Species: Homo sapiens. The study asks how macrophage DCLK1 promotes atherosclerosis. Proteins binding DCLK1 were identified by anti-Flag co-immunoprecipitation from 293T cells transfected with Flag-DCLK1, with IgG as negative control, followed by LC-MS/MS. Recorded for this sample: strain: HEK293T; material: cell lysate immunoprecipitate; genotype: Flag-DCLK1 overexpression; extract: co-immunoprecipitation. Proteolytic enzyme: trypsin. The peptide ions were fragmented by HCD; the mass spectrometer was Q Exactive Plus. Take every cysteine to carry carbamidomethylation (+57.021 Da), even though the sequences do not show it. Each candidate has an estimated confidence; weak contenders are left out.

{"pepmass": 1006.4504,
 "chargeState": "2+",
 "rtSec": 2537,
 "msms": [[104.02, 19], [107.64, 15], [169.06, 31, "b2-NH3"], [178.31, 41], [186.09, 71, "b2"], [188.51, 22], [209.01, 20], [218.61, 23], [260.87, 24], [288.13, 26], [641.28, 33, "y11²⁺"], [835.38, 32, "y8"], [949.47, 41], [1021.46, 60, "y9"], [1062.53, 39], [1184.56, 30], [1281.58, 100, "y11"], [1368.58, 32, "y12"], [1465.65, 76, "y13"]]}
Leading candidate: GQVDFPSPYWDNVSDSAK 0.90
Modified residues: none | Molecular formula: C90H126N22O31 | Calculated mass: 2010.8959 Da | Cleavages seen: 6 of 17 | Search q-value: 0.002 | Stretches of unproven order: G1-Q2, V3-F5, P8-Y9, D11-K18